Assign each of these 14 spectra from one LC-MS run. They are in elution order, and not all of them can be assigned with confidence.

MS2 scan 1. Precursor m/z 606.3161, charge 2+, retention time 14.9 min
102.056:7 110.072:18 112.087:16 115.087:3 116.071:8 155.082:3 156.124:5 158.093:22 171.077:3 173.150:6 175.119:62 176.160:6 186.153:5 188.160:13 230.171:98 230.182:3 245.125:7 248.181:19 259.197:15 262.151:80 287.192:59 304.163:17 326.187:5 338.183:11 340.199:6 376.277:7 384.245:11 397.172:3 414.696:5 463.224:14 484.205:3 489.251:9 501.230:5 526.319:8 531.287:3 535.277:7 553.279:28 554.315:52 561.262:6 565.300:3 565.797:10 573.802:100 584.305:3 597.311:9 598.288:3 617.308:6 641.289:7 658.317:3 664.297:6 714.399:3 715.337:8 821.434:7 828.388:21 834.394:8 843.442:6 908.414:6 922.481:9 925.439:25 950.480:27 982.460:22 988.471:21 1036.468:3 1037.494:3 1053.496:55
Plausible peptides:
- (tmt)-GPP(ox)GPP(ox)GESR: more likely than not
Fragment assignments:
  230.171 cleaved tag
  262.151 y2
  175.119 y1
  287.192 b1
  554.315 b4
  950.480 b8
  925.439 y9
  158.093 y1-NH3
  828.388 y8
  112.087 imm R-NH3
  259.197 a1
  463.224 y9++
  384.245 b2
  922.481 a8
  597.311 p-H2O++
  715.337 y7
  526.319 a4
  641.289 y6-NH3
  245.125 y2-NH3
  821.434 b7
  102.056 imm E
  561.262 y5
  908.414 y9-NH3
  414.696 y8++
  658.317 y6
  171.077 int P(ox)G
  155.082 int GP
  484.205 int PP(ox)GES
  397.172 int PP(ox)GE

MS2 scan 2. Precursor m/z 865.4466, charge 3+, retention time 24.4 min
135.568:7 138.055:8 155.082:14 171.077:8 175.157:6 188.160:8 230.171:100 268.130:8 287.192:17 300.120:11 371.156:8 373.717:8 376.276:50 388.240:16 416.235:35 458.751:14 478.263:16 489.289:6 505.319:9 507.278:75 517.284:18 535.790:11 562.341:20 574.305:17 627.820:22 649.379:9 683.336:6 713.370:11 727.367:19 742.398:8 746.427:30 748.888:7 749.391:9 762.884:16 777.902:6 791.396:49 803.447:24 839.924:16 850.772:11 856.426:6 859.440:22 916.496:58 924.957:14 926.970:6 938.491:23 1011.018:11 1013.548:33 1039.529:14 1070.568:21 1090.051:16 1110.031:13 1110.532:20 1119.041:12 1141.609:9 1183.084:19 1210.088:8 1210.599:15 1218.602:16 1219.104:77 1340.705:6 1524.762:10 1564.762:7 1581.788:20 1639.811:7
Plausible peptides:
- (tmt)-GETGPAGRP(ox)GEAGAAGPP(ox)GPSGEK(tmt): more likely than not
Fragment assignments:
  230.171 cleaved tag
  507.278 y8++
  916.496 y7
  376.276 y1
  791.396 b16++
  416.235 b2
  1013.548 y8
  746.427 y5
  803.447 y6
  938.491 b8-NH3
  627.820 b11++
  859.440 p-H2O+++
  1070.568 y9
  1581.788 b16
  1110.532 b23++ isotope
  562.341 y3
  727.367 b14++
  517.284 b3
  574.305 b4
  287.192 b1
  839.924 b17++
  762.884 b15++
  1090.051 y22++
  388.240 a2
  478.263 b8++
  155.082 int GP
  924.957 b19++
  1039.529 y21++
  458.751 y7++
  1110.031 b23++
  535.790 y9++
  1011.018 y20++
  300.120 int P(ox)GE
  1524.762 b15
  649.379 y4
  505.319 y2
  1141.609 y10
  742.398 b6
  268.130 int GPP(ox)
  371.156 int P(ox)GEA
  171.077 int P(ox)G
  373.717 y5++
  1639.811 y16
  1564.762 b16-NH3
  1340.705 y13
  489.289 a3
  683.336 b13-NH3++
  926.970 y18++

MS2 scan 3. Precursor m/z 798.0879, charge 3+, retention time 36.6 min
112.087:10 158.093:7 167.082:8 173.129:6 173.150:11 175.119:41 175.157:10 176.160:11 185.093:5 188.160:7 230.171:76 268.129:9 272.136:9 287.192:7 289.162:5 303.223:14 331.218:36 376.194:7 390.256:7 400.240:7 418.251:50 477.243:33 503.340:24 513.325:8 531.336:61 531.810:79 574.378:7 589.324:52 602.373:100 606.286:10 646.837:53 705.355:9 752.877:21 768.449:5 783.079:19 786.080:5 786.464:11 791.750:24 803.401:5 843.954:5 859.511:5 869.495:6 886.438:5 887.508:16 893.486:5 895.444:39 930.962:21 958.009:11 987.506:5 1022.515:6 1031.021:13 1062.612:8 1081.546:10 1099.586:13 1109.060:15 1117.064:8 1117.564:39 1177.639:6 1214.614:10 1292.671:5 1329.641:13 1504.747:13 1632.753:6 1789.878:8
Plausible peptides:
- (tmt)-TSIAPSTPDDDK(tmt)VETSNR as its M+1 isotope: almost certain
PTMs: a TMT 6/10/11-plex tag on the N-terminus and a TMT 6/10/11-plex tag on K12
Monoisotopic mass: 2390.2331 Da
Intensity explained: 86%
Protein: Scinderin like b (scinlb, A0A669DXB4)
Fragment assignments:
  602.373 b4
  531.810 y7++
  230.171 cleaved tag
  531.336 b3
  646.837 y9++
  589.324 y8++
  418.251 b2
  175.119 y1
  895.444 y14++
  331.218 b1
  477.243 y4
  503.340 a3
  791.750 p-H2O+++
  752.877 y11++
  930.962 y15++
  887.508 b7
  303.223 a1
  1504.747 y11
  1099.586 b9
  1031.021 y17++
  1329.641 b11
  958.009 b14++
  786.464 b6
  112.087 imm R-NH3
  1214.614 b10
  606.286 y5
  705.355 y6
  272.136 y2-NH3
  513.325 b3-H2O
  1789.878 y14
  167.082 int PS-H2O
  1062.612 y7
  376.194 y3
  574.378 a4
  400.240 b2-H2O
  390.256 a2
  158.093 y1-NH3
  1177.639 y8
  869.495 b7-H2O
  1022.515 y17-NH3++
  987.506 y16++
  289.162 y2
  768.449 b6-H2O
  859.511 a7
  843.954 b12++
  803.401 y12++
  893.486 b13++
  1292.671 y9
  185.093 int PS
  886.438 y14-H2O++

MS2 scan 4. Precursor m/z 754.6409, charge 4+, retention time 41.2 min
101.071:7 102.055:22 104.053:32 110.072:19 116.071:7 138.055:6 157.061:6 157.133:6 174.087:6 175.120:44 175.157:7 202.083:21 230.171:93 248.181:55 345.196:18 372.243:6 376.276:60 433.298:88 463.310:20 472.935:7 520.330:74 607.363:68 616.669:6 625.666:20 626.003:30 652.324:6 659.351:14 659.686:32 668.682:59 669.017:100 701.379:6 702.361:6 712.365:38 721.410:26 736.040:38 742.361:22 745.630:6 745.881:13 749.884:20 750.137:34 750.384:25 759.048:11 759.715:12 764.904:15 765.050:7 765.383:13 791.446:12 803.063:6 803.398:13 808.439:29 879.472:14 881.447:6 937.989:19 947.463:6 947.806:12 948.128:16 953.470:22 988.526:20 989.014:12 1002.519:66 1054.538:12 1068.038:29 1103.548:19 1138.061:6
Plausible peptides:
- (tmt)-K(tmt)QAETERDELSEEMASNSSGK(tmt) as its M+2 isotope: almost certain
PTMs: a TMT 6/10/11-plex tag on the N-terminus, a TMT 6/10/11-plex tag on K1 and a TMT 6/10/11-plex tag on K21
Monoisotopic mass: 3012.5278 Da
Intensity explained: 71%
Protein: Myosin, heavy chain 11b, smooth muscle (LOC100701079, A0A669F0J3)
Fragment assignments:
  669.017 b13+++ isotope
  230.171 cleaved tag
  433.298 y2
  520.330 y3
  607.363 y4
  1002.519 b13++
  376.276 y1
  668.682 b13+++
  712.365 b14+++
  736.040 b15+++
  750.137 p-NH3++++ isotope
  104.053 imm M
  626.003 b12+++ isotope
  808.439 y6
  1068.038 b14++
  721.410 y5
  750.384 p-NH3++++ 2nd isotope
  102.055 imm E
  202.083 int SN
  749.884 p-NH3++++
  625.666 b12+++
  1103.548 b15++
  937.989 b12++
  764.904 b9-NH3++
  879.472 y7
  803.398 b17+++ isotope
  765.383 b16+++ isotope
  472.935 b8+++
  765.050 b16+++
  101.071 imm Q
  1138.061 b16-H2O++
  174.087 int SN-CO
  803.063 b17+++

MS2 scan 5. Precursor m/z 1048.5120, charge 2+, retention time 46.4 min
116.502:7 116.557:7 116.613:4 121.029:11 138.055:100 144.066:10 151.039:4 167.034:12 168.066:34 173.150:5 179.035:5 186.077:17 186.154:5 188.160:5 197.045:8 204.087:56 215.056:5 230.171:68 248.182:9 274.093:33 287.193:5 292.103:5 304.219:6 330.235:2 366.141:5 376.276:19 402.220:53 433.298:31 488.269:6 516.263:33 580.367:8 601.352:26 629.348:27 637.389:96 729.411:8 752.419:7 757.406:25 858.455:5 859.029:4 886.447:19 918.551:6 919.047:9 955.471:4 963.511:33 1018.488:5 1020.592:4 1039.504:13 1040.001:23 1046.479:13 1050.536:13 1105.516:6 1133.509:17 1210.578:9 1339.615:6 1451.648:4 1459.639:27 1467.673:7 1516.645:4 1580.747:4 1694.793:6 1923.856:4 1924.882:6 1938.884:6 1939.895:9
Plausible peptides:
- (tmt)-GDNIQEC(cam)SPNDGFGK(tmt): more likely than not
Fragment assignments:
  637.389 y4
  230.171 cleaved tag
  402.220 b2
  516.263 b3
  963.511 y7
  433.298 y2
  1459.639 b11
  629.348 b4
  601.352 a4
  757.406 b5
  1040.001 p-NH3++
  886.447 b6
  376.276 y1
  1133.509 b8
  1039.504 p-H2O++
  1046.479 b7
  1050.536 y8
  1210.578 y9
  729.411 a5
  580.367 y3
  752.419 y5
  1467.673 y11
  488.269 a3
  1694.793 y13
  1339.615 y10
  1105.516 a8
  287.193 b1
  1018.488 a7
  858.455 a6
  1580.747 y12
  1516.645 b12

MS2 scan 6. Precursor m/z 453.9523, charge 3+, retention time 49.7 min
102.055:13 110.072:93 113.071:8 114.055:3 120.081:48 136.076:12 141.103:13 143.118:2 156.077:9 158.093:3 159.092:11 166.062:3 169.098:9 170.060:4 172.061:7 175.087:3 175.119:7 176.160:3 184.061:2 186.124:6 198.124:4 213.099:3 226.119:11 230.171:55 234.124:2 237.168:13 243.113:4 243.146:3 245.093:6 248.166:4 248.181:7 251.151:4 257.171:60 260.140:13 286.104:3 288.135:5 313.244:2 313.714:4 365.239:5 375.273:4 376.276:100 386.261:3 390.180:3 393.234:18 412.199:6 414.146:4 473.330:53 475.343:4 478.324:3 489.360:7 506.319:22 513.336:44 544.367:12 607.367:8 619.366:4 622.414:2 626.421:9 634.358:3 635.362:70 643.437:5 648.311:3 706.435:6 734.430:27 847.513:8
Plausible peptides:
- (tmt)-YLEVLHK(tmt): almost certain
PTMs: a TMT 6/10/11-plex tag on the N-terminus and a TMT 6/10/11-plex tag on K7
Monoisotopic mass: 1358.8328 Da
Intensity explained: 63%
Termini: one end was not made by the enzyme
Fragment assignments:
  376.276 y1
  110.072 imm H
  635.362 b3
  257.171 y2++
  230.171 cleaved tag
  513.336 y2
  734.430 b4
  506.319 b2
  393.234 b1
  102.055 imm E
  136.076 imm Y
  626.421 y3
  607.367 a3
  847.513 b5
  706.435 a4
  365.239 a1
  313.714 y3++
  251.151 int LH
  478.324 a2

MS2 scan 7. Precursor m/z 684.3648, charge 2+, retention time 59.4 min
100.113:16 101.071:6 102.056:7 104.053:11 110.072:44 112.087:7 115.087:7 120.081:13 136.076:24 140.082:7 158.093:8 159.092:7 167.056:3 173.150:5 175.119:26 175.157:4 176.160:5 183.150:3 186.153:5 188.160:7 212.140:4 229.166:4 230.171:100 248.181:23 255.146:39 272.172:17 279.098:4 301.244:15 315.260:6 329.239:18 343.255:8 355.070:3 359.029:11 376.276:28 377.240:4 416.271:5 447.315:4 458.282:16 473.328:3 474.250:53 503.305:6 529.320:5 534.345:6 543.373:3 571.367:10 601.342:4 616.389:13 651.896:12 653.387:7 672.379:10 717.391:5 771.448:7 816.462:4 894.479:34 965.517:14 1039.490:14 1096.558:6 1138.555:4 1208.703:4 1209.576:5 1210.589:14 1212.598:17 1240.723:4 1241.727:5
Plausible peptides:
- (tmt)-VSSLYDAMPR: almost certain
PTMs: a TMT 6/10/11-plex tag on the N-terminus
Monoisotopic mass: 1366.7118 Da
Intensity explained: 52%
Termini: one end was not made by the enzyme
Fragment assignments:
  230.171 cleaved tag
  474.250 y4
  255.146 y2-NH3
  894.479 b6
  175.119 y1
  136.076 imm Y
  329.239 b1
  272.172 y2
  301.244 a1
  965.517 b7
  1039.490 y9
  616.389 b4
  104.053 imm M
  158.093 y1-NH3
  112.087 imm R-NH3
  503.305 b3
  1096.558 b8
  416.271 b2

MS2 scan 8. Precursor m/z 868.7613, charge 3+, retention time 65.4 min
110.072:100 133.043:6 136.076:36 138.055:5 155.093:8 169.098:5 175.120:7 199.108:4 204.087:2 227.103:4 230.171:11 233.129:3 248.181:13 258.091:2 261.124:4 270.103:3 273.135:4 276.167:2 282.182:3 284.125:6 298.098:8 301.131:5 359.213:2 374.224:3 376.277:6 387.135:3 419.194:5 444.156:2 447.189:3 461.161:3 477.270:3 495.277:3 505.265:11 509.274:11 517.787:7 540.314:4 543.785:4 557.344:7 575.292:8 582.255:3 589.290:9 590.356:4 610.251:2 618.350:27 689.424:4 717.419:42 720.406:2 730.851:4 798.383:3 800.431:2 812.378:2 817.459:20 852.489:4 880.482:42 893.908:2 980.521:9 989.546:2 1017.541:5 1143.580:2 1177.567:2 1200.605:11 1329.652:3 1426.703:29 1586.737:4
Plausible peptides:
- (tmt)-GSMLVYHC(cam)PEGYYPYPAITR as its M+1 isotope: almost certain
PTMs: a TMT 6/10/11-plex tag on the N-terminus and carbamidomethylation on C8
Monoisotopic mass: 2602.2551 Da
Intensity explained: 88%
Fragment assignments:
  110.072 imm H
  880.482 b6
  717.419 b5
  136.076 imm Y
  1426.703 y12
  618.350 b4
  817.459 y7
  230.171 cleaved tag
  509.274 b7++
  1200.605 y10
  505.265 b3
  980.521 y8
  589.290 b8++
  298.098 int HC(cam)
  557.344 y5
  175.120 y1
  284.125 int PEG
  133.043 imm C(cam)
  1017.541 b7
  169.098 int PA
  301.131 int YH
  689.424 a5
  852.489 a6
  730.851 b11++
  1586.737 y13
  261.124 int YP
  227.103 int PE
  273.135 int YH-CO
  199.108 int PE-CO
  540.314 y5-NH3
  590.356 a4
  233.129 int YP-CO
  387.135 int C(cam)PE
  461.161 int YHC(cam)
  1329.652 y11
  374.224 b2
  270.103 int HC(cam)-CO
  447.189 int PEGY
  477.270 a3
  282.182 int PAI
  1143.580 y9
  258.091 int C(cam)P
  1177.567 b8
  812.378 b12++
  989.546 a7
  444.156 int C(cam)PEG
  276.167 y2
  720.406 y6
  893.908 b13++
  610.251 int PEGYY
  800.431 y7-NH3

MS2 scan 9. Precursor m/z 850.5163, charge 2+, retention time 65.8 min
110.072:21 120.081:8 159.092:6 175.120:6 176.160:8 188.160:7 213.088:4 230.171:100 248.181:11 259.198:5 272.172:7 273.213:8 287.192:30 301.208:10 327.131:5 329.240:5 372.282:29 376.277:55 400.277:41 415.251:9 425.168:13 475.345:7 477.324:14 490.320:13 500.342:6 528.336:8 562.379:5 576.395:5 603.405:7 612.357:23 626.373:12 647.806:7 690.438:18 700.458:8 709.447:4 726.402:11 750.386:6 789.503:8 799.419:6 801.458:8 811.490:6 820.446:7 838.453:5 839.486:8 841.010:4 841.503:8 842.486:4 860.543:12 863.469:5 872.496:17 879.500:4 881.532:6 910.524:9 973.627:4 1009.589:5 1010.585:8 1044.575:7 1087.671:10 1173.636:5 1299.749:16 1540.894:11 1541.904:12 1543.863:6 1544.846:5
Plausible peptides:
- (tmt)-GLPDNIAVSLNK(tmt) as its M+1 isotope: almost certain
PTMs: a TMT 6/10/11-plex tag on the N-terminus and a TMT 6/10/11-plex tag on K12
Monoisotopic mass: 1698.0082 Da
Intensity explained: 59%
Protein: UTP--glucose-1-phosphate uridylyltransferase (UGP2, I3KGB0)
Fragment assignments:
  230.171 cleaved tag
  376.277 y1
  400.277 b2
  287.192 b1
  372.282 a2
  612.357 b4
  690.438 y4
  1299.749 y10
  490.320 y2
  860.543 y6
  726.402 b5
  1087.671 y8
  910.524 b7
  1010.585 b8 isotope
  839.486 b6
  789.503 y5
  841.503 p-NH3++
  603.405 y3
  811.490 a6
  327.131 int PDN
  259.198 a1
  1009.589 b8
  973.627 y7
  841.010 p-H2O++
  213.088 int PD

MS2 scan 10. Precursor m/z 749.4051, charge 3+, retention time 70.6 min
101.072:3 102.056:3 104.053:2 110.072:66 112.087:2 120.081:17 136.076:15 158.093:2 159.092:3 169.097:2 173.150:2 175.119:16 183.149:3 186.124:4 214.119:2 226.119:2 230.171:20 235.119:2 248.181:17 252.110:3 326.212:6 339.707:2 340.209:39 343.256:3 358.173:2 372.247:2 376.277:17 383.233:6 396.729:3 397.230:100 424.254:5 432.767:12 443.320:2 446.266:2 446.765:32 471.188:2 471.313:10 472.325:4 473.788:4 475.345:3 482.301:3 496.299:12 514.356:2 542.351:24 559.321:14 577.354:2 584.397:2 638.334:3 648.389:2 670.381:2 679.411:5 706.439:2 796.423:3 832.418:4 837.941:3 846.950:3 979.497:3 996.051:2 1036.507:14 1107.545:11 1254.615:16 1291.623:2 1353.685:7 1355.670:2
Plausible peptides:
- (tmt)-IGAAHNVVFAGFSADALAER as its M+1 isotope: almost certain
PTMs: a TMT 6/10/11-plex tag on the N-terminus
Monoisotopic mass: 2244.1854 Da
Intensity explained: 74%
Protein: Acetyl-coenzyme A synthetase (LOC100712210, A0A669D9B5)
Fragment assignments:
  397.230 b6++
  110.072 imm H
  340.209 b5++
  446.765 b7++
  542.351 b4
  230.171 cleaved tag
  120.081 imm F
  175.119 y1
  1254.615 y12
  559.321 y5
  1036.507 y10
  496.299 b8++
  1107.545 y11
  471.313 b3
  1353.685 y13
  679.411 b5
  832.418 y8
  186.124 int NV-CO
  343.256 b1
  102.056 imm E
  252.110 int HN
  112.087 imm R-NH3
  514.356 a4
  158.093 y1-NH3
  443.320 a3
  358.173 y3-NH3
  214.119 int NV

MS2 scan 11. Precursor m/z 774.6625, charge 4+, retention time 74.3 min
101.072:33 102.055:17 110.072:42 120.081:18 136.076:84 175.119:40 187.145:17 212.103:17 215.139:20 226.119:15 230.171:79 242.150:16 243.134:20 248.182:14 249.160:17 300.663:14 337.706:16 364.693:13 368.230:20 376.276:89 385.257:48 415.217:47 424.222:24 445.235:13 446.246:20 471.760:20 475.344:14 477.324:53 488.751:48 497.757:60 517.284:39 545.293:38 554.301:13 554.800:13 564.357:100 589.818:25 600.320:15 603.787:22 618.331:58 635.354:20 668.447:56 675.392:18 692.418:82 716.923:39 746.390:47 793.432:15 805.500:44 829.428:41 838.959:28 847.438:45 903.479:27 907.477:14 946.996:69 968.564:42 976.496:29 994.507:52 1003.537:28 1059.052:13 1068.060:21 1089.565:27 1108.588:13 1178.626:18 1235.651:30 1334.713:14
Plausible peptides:
- (tmt)-SEATQTLELSEEDYK(tmt)EDGLIPLR as its M+1 isotope: almost certain
PTMs: a TMT 6/10/11-plex tag on the N-terminus and a TMT 6/10/11-plex tag on K15
Monoisotopic mass: 3093.6123 Da
Intensity explained: 43%
Protein: Thioredoxin-like 1 (TXNL1, I3K4F5)
Fragment assignments:
  136.076 imm Y
  230.171 cleaved tag
  946.996 y14++
  618.331 b4
  668.447 y6
  385.257 y3
  746.390 b5
  847.438 b6
  829.428 b6-H2O
  175.119 y1
  517.284 b3
  716.923 y10++
  101.072 imm Q
  1003.537 y15++
  838.959 y12++
  1089.565 b8
  903.479 y13++
  1068.060 y16++
  368.230 y3-NH3
  446.246 b2
  102.055 imm E
  600.320 b4-H2O
  1059.052 y16-H2O++

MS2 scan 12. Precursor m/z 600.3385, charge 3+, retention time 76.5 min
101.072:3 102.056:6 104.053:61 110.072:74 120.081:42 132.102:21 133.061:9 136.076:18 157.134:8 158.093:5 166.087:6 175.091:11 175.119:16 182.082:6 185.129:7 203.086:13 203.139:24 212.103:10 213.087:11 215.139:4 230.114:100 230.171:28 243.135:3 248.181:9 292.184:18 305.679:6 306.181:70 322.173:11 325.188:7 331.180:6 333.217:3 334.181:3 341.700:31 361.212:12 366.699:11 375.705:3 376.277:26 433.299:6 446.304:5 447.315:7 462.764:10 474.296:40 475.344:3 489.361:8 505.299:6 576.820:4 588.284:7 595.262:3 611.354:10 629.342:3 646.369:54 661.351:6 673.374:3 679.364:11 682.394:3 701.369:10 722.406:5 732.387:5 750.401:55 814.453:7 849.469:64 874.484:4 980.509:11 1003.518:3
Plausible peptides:
- (tmt)-MIHALELDPNLFR as its M+1 isotope: almost certain
PTMs: a TMT 6/10/11-plex tag on the N-terminus
Monoisotopic mass: 1796.9810 Da
Intensity explained: 51%
Protein: Myosin, heavy chain 10, non-muscle (LOC100699125, A0A669EVH5)
Fragment assignments:
  110.072 imm H
  306.181 b3++
  104.053 imm M
  646.369 y5
  120.081 imm F
  474.296 b2
  341.700 b4++
  230.171 cleaved tag
  175.119 y1
  361.212 b1
  213.087 int DP
  462.764 b6++
  212.103 int PN
  611.354 b3
  157.134 int AL-CO
  185.129 int AL
  325.188 int PNL
  102.056 imm E
  446.304 a2
  158.093 y1-NH3
  874.484 y7
  576.820 b8++
  215.139 int LE-CO
  243.135 int LE
  682.394 b4
  333.217 a1
  1003.518 y8
  629.342 y5-NH3

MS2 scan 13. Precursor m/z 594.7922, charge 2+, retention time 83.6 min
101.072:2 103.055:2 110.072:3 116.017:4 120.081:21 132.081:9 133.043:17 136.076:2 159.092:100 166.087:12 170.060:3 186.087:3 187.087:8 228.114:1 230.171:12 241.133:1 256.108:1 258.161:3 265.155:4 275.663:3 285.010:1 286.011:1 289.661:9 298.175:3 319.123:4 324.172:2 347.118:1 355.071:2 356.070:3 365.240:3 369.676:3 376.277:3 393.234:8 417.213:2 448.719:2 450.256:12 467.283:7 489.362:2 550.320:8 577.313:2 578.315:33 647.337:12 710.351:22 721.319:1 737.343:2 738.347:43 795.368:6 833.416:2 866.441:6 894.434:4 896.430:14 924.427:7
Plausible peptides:
- (tmt)-YGQC(cam)WVF: almost certain
PTMs: a TMT 6/10/11-plex tag on the N-terminus and carbamidomethylation on C4
Monoisotopic mass: 1187.5637 Da
Intensity explained: 75%
Termini: one end was not made by the enzyme
Fragment assignments:
  159.092 imm W
  738.347 b4
  578.315 b3
  710.351 a4
  120.081 imm F
  133.043 imm C(cam)
  896.430 a5
  450.256 b2
  166.087 y1
  230.171 cleaved tag
  550.320 a3
  393.234 b1
  924.427 b5
  265.155 y2
  319.123 int C(cam)W-CO
  186.087 int GQ
  365.240 a1
  136.076 imm Y
  101.072 imm Q
  721.319 b4-NH3
  347.118 int C(cam)W

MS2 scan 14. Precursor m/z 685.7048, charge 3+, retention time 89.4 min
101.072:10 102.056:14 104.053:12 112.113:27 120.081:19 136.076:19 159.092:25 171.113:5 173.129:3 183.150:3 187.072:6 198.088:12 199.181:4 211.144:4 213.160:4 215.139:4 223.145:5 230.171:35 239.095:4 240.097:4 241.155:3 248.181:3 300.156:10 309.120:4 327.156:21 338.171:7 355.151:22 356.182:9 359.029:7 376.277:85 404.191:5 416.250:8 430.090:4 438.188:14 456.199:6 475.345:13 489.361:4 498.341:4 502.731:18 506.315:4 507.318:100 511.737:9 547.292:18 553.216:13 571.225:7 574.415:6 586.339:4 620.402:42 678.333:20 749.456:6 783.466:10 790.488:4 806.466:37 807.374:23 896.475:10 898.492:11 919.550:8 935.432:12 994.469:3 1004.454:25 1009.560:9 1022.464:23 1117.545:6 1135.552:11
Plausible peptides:
- (tmt)-WMMEQSLIGEIMK(tmt) as its M+1 isotope: almost certain
PTMs: a TMT 6/10/11-plex tag on the N-terminus and a TMT 6/10/11-plex tag on K13
Monoisotopic mass: 2053.0816 Da
Intensity explained: 61%
Protein: Aminopeptidase (ERAP1, A0A669EBT5)
Fragment assignments:
  507.318 y2
  376.277 y1
  620.402 y3
  806.466 y5
  230.171 cleaved tag
  159.092 imm W
  1004.454 b6-H2O
  807.374 b4
  1022.464 b6
  678.333 b3
  547.292 b2
  102.056 imm E
  104.053 imm M
  935.432 b5
  1135.552 b7
  101.072 imm Q
  300.156 int IGE
  919.550 y6
  416.250 b1
  187.072 int GE
  1117.545 b7-H2O
  171.113 int IG
  994.469 a6

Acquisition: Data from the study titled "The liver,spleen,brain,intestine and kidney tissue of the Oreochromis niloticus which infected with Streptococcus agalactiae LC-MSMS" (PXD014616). Sample species: Oreochromis niloticus niloticus. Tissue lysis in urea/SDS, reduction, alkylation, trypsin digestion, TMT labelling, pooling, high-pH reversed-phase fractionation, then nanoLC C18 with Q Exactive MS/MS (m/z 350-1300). Conditions of this sample: fraction: 5. Digestion of the proteins employed trypsin. Run on Q Exactive, fragmented with HCD.